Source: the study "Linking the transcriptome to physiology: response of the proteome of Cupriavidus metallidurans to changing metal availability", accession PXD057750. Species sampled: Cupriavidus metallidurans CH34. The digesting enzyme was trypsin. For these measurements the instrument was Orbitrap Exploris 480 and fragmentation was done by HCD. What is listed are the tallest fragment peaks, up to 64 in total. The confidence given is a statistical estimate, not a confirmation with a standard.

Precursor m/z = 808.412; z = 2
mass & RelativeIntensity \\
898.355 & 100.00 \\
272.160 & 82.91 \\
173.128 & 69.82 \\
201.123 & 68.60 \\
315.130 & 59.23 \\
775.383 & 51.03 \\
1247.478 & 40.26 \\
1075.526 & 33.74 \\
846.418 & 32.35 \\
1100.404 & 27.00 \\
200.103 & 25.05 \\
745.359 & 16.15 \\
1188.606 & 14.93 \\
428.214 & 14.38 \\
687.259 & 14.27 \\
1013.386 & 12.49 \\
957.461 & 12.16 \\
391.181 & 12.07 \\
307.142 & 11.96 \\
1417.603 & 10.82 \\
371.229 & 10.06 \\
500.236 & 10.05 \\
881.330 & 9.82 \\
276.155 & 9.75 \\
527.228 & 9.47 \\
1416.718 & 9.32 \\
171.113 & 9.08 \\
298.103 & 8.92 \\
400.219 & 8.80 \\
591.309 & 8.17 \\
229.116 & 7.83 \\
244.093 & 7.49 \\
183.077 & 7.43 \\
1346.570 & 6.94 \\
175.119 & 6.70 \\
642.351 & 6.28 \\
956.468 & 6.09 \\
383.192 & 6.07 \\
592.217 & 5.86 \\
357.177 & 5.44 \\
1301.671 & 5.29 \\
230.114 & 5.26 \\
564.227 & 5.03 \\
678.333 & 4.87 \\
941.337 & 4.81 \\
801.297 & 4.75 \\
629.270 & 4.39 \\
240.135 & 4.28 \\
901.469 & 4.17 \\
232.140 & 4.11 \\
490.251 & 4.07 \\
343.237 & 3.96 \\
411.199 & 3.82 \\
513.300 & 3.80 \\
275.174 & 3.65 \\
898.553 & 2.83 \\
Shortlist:
1. AQDLLTQAPSTVDEK, almost certain, 99%
Modified residues: none; Monoisotopic mass: 1614.8101 Da; Explained intensity: 36%; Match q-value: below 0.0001; Protein's organism: Cupriavidus metallidurans; Measured neutral mass: 1614.809 Da; Residues whose order the peaks leave open: A1-Q2, S10-T11, E14-K15
Assigned peaks: 276.155 [y2 +EK] | 391.181 [y3 +D] | 490.251 [y4 +V] | 678.333 [y6 +ST] | 775.383 [y7 +P] | 846.418 [y8 +A] | 1075.526 [y10 +TQ] | 1188.606 [y11 +L] | 1416.718 [y13 +DL] | 200.103 [b2 +AQ] | 315.130 [b3 +D] | 428.214 [b4 +L] | 642.351 [b6 +LT] | 956.468 [y9-18] | 957.461 [y9-17] | 183.077 [b2-17] | 298.103 [b3-17] | 400.219 [a4] | 357.177 [int(QDL)] | 500.236 [int(PSTVD)]
Apparently also in the isolation window: TVAVFSDPNC[Carbamidomethyl]GYC[Carbamidomethyl]K/2 at m/z 809.35, with 201.123 [b2] | 272.160 [b3] | 307.142 [y2] | 371.229 [b4] | 527.228 [y4] | 687.259 [y5] | 801.297 [y6] | 898.355 [y7] | 1013.386 [y8] | 1247.478 [y10]